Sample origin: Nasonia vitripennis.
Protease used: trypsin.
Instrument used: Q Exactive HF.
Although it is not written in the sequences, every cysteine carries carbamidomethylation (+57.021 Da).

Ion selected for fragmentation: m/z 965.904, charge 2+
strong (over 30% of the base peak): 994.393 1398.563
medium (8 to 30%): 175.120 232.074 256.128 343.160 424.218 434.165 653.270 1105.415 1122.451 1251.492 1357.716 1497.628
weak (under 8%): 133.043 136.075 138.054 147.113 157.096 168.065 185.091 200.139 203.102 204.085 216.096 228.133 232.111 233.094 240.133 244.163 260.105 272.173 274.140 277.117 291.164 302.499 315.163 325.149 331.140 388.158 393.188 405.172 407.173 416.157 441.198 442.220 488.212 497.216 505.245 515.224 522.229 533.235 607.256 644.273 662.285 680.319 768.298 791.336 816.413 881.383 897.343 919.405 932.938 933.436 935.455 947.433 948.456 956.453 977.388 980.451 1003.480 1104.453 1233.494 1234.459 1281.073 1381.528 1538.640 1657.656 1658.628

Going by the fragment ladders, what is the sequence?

The precursor m/z of 965.904 at charge 2+ translates to a neutral mass of 1929.793 Da.

From a start of water plus a proton (19.018), the y ions read from the C-terminal end:
y1 175.120: +156.102 = R
y3 393.188: +218.068 = a gap that could be A + M(+15.99), or M + S
y4 522.229: +129.041 = E
y5 653.270: +131.041 = M
y6 768.298: +115.028 = D
y7 897.343: +129.045 = E
y8 994.393: +97.050 = P
y9 1122.451: +128.058 = Q
y10 1251.492: +129.041 = E
y11 1398.563: +147.071 = F
y12 1497.628: +99.065 = V
y13 1657.656: +160.028 = C(+57.02)
Last y ion to whole peptide (MH+): 273.14 = a gap, left open

b ions read from the N-terminal end; the starting point is a proton (1.007):
b2 203.102: +202.095 = a gap that could be A + M, or T + T
b3 274.140: +71.038 = A
b4 434.165: +160.025 = C(+57.02)
b5 533.235: +99.070 = V

Combined: (202.095 Da)ACVFEQPEDME(218.068 Da)R. These steps give only the mass of each gap.

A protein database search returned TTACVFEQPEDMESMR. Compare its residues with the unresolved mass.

TT accounts for the 202.095 gap (calc. 202.095).
SM accounts for the 218.068 gap (calc. 218.073).
Total: 1929.791 Da calculated, 1929.793 Da from the precursor.

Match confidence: very strong
Marked peaks:
mz,ion
133.04,immonium C(cam)
175.12,y1
185.09,b2-H2O
203.10,b2
232.07,AC internal
232.11,CV-CO internal
256.13,b3-H2O
260.11,CV internal
274.14,b3
277.12,FE internal
331.14,ACV internal
393.19,y3
405.17,FEQ internal
407.17,CVF internal
416.16,b4-H2O
434.17,b4
505.25,a5
515.22,b5-H2O
522.23,y4
533.24,b5
653.27,y5
662.29,b6-H2O
768.30,y6
791.34,b7-H2O
897.34,y7
919.41,b8-H2O
994.39,y8
1104.45,y9-H2O
1105.42,y9-NH3
1122.45,y9
1233.49,y10-H2O
1234.46,y10-NH3
1251.49,y10
1381.53,y11-NH3
1398.56,y11
1497.63,y12
1657.66,y13